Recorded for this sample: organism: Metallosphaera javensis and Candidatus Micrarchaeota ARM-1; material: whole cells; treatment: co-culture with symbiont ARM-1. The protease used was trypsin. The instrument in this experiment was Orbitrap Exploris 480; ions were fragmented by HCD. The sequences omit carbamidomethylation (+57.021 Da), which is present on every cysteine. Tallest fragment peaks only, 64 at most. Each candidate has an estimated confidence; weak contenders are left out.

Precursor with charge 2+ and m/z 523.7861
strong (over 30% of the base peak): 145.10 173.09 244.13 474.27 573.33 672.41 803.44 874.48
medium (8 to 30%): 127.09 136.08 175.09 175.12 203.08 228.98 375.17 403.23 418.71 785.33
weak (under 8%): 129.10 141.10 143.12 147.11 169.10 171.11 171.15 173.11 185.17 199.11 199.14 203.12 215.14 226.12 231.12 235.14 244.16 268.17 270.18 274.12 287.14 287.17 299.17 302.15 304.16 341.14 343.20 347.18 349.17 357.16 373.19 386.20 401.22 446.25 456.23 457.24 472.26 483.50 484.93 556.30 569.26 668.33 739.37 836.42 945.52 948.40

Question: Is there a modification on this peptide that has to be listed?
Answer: No reportable modification.

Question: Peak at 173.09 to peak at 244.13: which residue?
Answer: The gap is 71.04, which matches alanine (A), residue mass 71.04.

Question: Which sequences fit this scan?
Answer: TAAMVVAVER (99%)

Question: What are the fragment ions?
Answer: 175.12 [y1], 304.16 [y2], 403.23 [y3], 474.27 [y4], 573.33 [y5], 287.17 [y5++], 672.41 [y6], 803.44 [y7], 874.48 [y8], 945.52 [y9], 173.09 [b2], 244.13 [b3], 375.17 [b4], 287.14 [y2-NH3], 386.20 [y3-NH3], 457.24 [y4-NH3], 226.12 [b3-H2O], 357.16 [b4-H2O], 456.23 [b5-H2O], 145.10 [a2], 347.18 [a4], 143.12 [int. VA-CO], 171.11 [int. VA], 171.15 [int. VV-CO], 175.09 [int. AM-CO], 199.14 [int. VV], 203.08 [int. AM], 203.12 [int. MV-CO], 231.12 [int. MV], 270.18 [int. VVA], 274.12 [int. AAM], 302.15 [int. AMV], 373.19 [int. AAMV], 401.22 [int. AMVV]

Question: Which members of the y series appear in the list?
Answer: y1, y2, y3, y4, y5, y6, y7, y8 and y9.

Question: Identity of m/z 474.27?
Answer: It is y4 at m/z 474.27: the last 4 residues (AVER), charge 1+.

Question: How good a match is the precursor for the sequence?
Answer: The theoretical m/z is 523.7868, which gives an error of -1.3 ppm.

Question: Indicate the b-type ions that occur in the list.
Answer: b2, b3 and b4.